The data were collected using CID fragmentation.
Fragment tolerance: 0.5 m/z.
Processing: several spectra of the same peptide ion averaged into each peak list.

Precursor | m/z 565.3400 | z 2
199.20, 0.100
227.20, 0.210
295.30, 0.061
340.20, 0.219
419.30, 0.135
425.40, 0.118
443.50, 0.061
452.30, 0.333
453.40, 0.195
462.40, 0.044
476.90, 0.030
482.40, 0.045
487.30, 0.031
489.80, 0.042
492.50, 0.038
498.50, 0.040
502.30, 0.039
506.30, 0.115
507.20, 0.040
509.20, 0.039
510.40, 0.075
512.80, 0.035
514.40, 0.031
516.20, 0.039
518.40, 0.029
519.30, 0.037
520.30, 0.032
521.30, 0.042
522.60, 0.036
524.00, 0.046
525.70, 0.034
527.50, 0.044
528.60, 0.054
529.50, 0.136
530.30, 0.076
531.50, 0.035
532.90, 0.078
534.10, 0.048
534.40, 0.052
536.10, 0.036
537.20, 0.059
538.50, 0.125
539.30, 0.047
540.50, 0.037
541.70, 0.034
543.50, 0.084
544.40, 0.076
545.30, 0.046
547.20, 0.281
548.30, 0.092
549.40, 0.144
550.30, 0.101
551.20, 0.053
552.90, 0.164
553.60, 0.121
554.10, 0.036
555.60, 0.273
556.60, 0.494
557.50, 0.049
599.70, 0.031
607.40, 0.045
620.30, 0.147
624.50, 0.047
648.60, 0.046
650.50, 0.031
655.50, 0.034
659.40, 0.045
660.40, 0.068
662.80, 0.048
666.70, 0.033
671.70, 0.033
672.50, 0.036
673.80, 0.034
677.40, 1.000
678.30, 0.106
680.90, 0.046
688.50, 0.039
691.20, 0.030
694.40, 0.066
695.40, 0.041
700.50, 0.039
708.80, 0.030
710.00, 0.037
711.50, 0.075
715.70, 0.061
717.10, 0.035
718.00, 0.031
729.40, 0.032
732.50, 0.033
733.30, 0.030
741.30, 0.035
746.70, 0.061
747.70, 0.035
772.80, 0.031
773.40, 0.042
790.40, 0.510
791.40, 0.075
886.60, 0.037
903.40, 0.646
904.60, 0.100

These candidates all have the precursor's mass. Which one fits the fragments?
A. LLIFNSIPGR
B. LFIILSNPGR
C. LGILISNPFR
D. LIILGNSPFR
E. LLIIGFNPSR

Option D, LIILGNSPFR.

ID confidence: 0.99
Peak identities: a2 (199.20) | b2 (227.20) | b3 (340.20) | y3 (419.30) | a4 (425.40) | y8++ (452.30) | b4 (453.40) | y4 (506.30) | y4 13C (507.20) | b5 (510.40) | p-H2O++ (556.60) | b6-NH3 (607.40) | y5 (620.30) | b6 (624.50) | y6 (677.40) | y6 13C (678.30) | b7-NH3 (694.40) | b7 (711.50) | y7-NH3 (773.40) | y7 (790.40) | y8 (903.40) | y8 13C (904.60)